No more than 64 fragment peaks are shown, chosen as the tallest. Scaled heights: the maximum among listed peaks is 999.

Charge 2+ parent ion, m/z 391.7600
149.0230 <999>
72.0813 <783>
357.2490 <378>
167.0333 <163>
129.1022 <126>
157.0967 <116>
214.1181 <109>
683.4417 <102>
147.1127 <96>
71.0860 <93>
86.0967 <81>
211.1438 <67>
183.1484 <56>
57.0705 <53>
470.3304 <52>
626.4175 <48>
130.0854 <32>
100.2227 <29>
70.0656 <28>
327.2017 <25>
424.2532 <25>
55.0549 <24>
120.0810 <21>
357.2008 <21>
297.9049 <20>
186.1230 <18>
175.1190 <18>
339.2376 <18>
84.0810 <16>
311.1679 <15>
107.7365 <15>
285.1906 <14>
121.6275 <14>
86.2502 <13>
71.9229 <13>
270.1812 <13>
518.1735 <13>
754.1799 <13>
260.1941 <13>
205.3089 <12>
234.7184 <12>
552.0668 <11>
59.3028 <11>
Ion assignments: 70.0656 (imm(P)); 72.0813 (imm(V)); 84.0810 (imm(K-NH3)); 86.0967 (imm(L/I)); 129.1022 (a2); 130.0854 (y1-NH3); 147.1127 (y1); 157.0967 (b2); 183.1484 (LP-CO internal); 186.1230 (a3); 211.1438 (LP internal); 214.1181 (b3); 260.1941 (y2); 270.1812 (GVL internal); 327.2017 (GGVL internal); 339.2376 (y3-H2O); 357.2490 (y3); 470.3304 (y4); 626.4175 (y6); 683.4417 (y7)
Candidates, best first:
* VGGVLPIK: 0.99
PTMs: none
Mass error: -0.9 ppm
Share of listed intensity explained: 57%
Bonds covered: 7 of 7
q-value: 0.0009
Neutral mass: 781.505 Da
Order not fixed by the main ion series: none

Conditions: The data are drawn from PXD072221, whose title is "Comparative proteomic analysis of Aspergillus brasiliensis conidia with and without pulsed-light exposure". The sample was sourced from Aspergillus brasiliensis CBS 101740. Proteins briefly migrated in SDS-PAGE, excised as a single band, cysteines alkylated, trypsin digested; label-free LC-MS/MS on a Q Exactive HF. The sample: strain: CBS 101740; material: conidia; treatment: pulsed light; dose: 1.24 J/cm2. The enzyme used for digestion was trypsin. MS used: Q Exactive HF.